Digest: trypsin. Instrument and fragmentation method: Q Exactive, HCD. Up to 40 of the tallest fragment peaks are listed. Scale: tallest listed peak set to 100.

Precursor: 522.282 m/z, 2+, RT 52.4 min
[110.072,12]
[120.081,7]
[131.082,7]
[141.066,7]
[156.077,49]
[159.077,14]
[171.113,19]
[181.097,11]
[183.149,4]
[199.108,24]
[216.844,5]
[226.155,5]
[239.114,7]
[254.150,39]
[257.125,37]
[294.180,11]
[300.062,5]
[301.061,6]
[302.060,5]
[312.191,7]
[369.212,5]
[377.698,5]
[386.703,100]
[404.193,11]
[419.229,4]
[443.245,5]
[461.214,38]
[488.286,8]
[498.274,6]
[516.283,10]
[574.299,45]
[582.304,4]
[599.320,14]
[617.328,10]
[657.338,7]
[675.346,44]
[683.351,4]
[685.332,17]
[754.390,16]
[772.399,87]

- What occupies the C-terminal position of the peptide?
  Histidine (H).

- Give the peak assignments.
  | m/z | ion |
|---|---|
| 110.07 | immonium H |
| 120.08 | immonium F |
| 131.08 | a2 |
| 141.07 | b2-H2O |
| 156.08 | y1 |
| 159.08 | b2 |
| 171.11 | int(LG) |
| 181.10 | int(PT-H2O) |
| 199.11 | int(PT) |
| 239.11 | y2-H2O |
| 254.15 | b3-H2O |
| 257.13 | y2 |
| 294.18 | int(LPT-H2O) |
| 312.19 | int(LPT) |
| 369.21 | b4 |
| 377.70 | y7-H2O++ |
| 386.70 | y7++ |
| 404.19 | y3 |
| 419.23 | int(TLGF) |
| 443.25 | y8++ |
| 461.21 | y4 |
| 516.28 | int(PTLGF) |
| 574.30 | y5 |
| 617.33 | int(PTLGFT) |
| 657.34 | y6-H2O |
| 675.35 | y6 |
| 754.39 | y7-H2O |
| 772.40 | y7 |

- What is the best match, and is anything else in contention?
  ASLPTLGFTH, confident, 99%

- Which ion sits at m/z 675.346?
  m/z 675.346 is y6: the last 6 residues (TLGFTH), charge 1+.

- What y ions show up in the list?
  y1, y2, y3, y4, y5, y6, y7 and y8.

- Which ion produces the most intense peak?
  The m/z 386.703 peak is y7++, meaning the last 7 residues (PTLGFTH), charge 2+.